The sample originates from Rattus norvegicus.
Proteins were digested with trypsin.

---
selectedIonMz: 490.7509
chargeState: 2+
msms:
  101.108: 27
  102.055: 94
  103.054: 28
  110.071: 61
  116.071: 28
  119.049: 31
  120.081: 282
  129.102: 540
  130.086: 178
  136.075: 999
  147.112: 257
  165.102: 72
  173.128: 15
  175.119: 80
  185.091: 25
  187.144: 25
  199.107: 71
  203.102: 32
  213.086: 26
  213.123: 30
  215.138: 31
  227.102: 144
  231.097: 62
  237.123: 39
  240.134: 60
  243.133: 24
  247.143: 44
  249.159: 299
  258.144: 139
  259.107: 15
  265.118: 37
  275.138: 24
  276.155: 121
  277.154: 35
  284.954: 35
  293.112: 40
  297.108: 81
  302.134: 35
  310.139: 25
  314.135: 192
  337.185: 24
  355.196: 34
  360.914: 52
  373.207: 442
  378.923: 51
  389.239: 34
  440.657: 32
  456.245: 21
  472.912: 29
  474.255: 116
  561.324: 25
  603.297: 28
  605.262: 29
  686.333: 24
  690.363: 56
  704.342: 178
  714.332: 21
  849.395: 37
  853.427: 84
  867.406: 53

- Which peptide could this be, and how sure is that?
  1. LYTETPEK [99%]

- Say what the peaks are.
  101.108: imm(K) | 102.055: imm(E) | 129.102: y1-18 | 130.086: y1-17 | 136.075: imm(Y) | 147.112: y1 | 199.107: internal TP | 203.102: internal TE-28 | 213.086: internal TE-18 | 227.102: internal PE | 231.097: internal TE | 237.123: internal YT-28 | 249.159: a2 | 258.144: y2-18 | 265.118: internal YT | 276.155: y2 | 277.154: b2 | 355.196: y3-18 | 373.207: y3 | 456.245: y4-18 | 474.255: y4 | 603.297: y5 | 686.333: y6-18 | 704.342: y6 | 849.395: y7-18 | 867.406: y7

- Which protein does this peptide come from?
  Alpha-1-inhibitor 3 (A1i3, P14046), residues 39 to 46; it is shared, with other genes numbering 3.

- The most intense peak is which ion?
  The peak at m/z 136.075 is the ion imm(Y), which here means the immonium ion of tyrosine.

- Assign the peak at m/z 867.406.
  That's y7 at m/z 867.406, in other words the last 7 residues (YTETPEK), charge 1+.

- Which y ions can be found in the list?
  y1, y2, y3, y4, y5, y6 and y7.